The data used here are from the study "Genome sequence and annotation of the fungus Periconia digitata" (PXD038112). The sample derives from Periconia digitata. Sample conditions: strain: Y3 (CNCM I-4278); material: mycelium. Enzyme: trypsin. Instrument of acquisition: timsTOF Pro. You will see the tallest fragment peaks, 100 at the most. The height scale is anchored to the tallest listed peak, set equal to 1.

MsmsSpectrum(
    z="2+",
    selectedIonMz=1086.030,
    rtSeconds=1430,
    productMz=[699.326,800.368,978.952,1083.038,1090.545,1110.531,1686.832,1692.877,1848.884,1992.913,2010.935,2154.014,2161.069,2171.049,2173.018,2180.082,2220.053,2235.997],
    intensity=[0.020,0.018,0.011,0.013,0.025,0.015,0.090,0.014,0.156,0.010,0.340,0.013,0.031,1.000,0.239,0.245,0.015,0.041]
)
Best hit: AGDNLDITPSQQTAADQANIK, probability 60%
Measured neutral mass: 2170.045 Da
Assigned peaks: b7 = 699.326, b8 = 800.368, parent = 2171.049